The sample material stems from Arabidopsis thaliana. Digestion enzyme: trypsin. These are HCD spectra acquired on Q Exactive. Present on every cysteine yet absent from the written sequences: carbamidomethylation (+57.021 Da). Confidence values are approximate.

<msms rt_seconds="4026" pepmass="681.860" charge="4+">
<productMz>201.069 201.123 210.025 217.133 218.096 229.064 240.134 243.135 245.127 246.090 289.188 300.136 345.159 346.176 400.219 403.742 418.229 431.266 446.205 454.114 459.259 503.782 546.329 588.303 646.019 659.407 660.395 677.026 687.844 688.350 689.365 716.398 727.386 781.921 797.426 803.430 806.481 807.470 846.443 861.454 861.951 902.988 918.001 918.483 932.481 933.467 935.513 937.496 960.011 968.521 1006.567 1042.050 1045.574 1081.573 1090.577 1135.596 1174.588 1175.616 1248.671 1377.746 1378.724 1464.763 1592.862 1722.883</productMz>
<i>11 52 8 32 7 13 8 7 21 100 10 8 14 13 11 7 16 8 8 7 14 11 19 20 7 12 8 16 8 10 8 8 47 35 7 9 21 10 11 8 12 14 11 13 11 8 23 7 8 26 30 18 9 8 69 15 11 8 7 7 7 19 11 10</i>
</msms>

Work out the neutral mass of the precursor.
Take the m/z, subtract 1.00728, multiply what remains by 4, and you get 2723.411 Da.

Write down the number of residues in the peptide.
The peptide is 24 residues long.

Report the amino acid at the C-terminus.
Lysine (K).

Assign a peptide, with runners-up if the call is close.
* SLMNVPFTLEKSELEAEFIKEAAK	0.99

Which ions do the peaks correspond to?
* 289.188 = y3+
* 418.229 = y4+
* 546.329 = y5+
* 659.407 = y6+
* 806.481 = y7+
* 403.742 = y7++
* 935.513 = y8+
* 1006.567 = y9+
* 503.782 = y9++
* 1135.596 = y10+
* 1248.671 = y11+
* 1377.746 = y12+
* 689.365 = y12++
* 1464.763 = y13+
* 1592.862 = y14+
* 861.454 = y15++
* 918.001 = y16++
* 968.521 = y17++
* 646.019 = y17+++
* 1042.050 = y18++
* 1090.577 = y19++
* 727.386 = y19+++
* 201.123 = b2+
* 446.205 = b4+
* 400.219 = y4-H2O+
* 918.483 = y8-NH3+
* 459.259 = y8-H2O++
* 960.011 = y17-NH3++
* 1081.573 = y19-H2O++
* 217.133 = internal PF-CO
* 218.096 = internal MN-CO
* 243.135 = internal LE
* 245.127 = internal PF
* 246.090 = internal MN
* 345.159 = internal MNV
* 346.176 = internal PFT
* 588.303 = internal PFTLE
* 716.398 = internal PFTLEK
* 861.951 = y15++ 13C

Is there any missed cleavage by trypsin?
2, C-terminal to K11 and K20.

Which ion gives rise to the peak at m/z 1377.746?
m/z 1377.746 corresponds to y12+, i.e. the last 12 residues (ELEAEFIKEAAK), charge 1+.

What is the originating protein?
Phosphoserine aminotransferase 1, chloroplastic (PSAT1, Q96255), residues 364 to 387; it is shared, with other genes numbering 5.

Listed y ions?
y3, y4, y5, y6, y7, y8, y9, y10, y11, y12, y13, y14, y15, y16, y17, y18 and y19.